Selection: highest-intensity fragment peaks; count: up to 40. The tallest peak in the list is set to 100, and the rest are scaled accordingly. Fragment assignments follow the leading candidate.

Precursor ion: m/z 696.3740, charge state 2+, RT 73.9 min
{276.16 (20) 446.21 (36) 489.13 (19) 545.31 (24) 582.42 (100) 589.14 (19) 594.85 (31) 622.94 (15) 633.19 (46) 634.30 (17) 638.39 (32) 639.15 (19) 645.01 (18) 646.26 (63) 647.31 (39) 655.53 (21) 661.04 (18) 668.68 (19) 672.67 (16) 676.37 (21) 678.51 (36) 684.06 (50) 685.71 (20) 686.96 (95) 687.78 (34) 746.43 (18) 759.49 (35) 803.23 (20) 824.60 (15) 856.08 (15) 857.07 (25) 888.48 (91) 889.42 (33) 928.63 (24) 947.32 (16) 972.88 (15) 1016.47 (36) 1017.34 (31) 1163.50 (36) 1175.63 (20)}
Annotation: 446.21 [y4] | 545.31 [y5 +V] | 646.26 [y6 +T] | 759.49 [y7 +L] | 888.48 [y8 +E] | 1016.47 [y9 +Q] | 1163.50 [y10 +F] | 582.42 [y10(2+)] | 633.19 [b5] | 746.43 [b6 +L] | 686.96 [prec-18(2+)] | 634.30 [b5 13C] | 889.42 [y8 13C]
Peptide: IDFQELTVDLAK (99%)
Calculated monoisotopic mass: 1390.7344 Da | Error: -0.7 ppm | Intensity explained: 50% | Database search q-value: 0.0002 | Observed mass: 1390.733 Da | Stretches of unproven order: I1-D2, D9-K12

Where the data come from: Proteins were subjected to digestion with trypsin. Fragmented by CID. Fragment masses are of low resolution, good to about 0.5 m/z.